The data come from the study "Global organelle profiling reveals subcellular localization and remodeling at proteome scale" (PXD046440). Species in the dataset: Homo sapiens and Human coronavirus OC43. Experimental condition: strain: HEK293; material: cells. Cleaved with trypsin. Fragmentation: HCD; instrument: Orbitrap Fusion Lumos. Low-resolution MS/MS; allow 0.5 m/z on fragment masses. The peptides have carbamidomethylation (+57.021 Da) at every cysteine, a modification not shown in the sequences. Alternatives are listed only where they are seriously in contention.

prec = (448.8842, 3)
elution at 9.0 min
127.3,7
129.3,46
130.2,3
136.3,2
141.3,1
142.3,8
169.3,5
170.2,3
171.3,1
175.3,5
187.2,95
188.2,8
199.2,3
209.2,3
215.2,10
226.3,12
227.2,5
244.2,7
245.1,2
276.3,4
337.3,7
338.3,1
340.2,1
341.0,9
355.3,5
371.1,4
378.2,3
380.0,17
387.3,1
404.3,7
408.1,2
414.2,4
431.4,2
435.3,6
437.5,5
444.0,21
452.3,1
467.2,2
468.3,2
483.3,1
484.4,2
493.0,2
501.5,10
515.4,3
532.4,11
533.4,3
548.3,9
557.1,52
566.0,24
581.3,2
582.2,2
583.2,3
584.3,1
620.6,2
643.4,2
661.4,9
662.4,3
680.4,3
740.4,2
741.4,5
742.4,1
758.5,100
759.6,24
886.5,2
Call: DVEDKPEQQTR (prob. 0.99)
Modified residues: none; Elemental formula: C54H89N17O23; Monoisotopic mass: 1343.6317 Da; Share of listed intensity explained: 67%; Bond coverage: 9 of 10; Observed mass: 1343.631 Da; Residues whose order the peaks leave open: D1-V2
Fragment annotation:
y6: 758.5
a2: 187.2
y9-H2O++: 557.1
y9++: 566.0
y6 isotope: 759.6
y7++: 444.0
y6++: 380.0
y4: 532.4
b2: 215.2
y8++: 501.5
y5: 661.4
y3: 404.3
y6-NH3: 741.4
y1: 175.3
y2: 276.3
y5 isotope: 662.4
y4-NH3: 515.4
y4 isotope: 533.4
y7: 886.5
y6-NH3 isotope: 742.4